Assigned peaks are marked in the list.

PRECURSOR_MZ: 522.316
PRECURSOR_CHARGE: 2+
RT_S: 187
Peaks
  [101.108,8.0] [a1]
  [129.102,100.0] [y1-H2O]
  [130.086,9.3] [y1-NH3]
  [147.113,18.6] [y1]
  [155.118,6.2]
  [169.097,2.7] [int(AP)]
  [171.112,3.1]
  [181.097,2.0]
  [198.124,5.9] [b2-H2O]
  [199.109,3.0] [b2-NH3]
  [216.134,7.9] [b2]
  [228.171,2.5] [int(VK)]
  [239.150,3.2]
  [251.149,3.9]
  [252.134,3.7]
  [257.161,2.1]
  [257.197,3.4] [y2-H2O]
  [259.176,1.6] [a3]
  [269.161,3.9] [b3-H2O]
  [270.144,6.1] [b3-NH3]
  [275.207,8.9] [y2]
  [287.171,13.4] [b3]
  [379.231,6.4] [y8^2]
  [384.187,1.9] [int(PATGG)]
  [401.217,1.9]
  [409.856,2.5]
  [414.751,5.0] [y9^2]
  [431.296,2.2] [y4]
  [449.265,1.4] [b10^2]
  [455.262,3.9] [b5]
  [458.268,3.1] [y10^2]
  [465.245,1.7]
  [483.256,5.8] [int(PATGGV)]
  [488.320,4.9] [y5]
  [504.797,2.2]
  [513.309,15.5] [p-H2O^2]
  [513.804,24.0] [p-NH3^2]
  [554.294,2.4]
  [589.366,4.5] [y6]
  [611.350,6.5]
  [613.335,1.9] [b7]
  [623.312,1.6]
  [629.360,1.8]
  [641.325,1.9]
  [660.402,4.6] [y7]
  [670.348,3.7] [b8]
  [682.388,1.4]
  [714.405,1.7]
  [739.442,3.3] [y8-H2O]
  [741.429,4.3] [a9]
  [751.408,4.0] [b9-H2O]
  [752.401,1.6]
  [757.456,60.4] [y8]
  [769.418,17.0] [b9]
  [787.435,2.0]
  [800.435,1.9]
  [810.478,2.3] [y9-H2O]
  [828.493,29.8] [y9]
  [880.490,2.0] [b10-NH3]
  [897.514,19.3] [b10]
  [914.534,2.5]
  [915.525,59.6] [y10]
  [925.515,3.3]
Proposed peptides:
1. KSAPATGGVKK, 0.99
Modifications: none; Chemical formula: C45H82N14O14; Calculated mass: 1042.6135 Da; Matched intensity: 89%; Stretches of unproven order: none

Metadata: The sample was taken from Homo sapiens. Experimental condition: strain: SUP-B15; material: cells; extract: HLA class I bound peptides (immunoprecipitation); method: Q Exactive. The peptide ions were fragmented by HCD.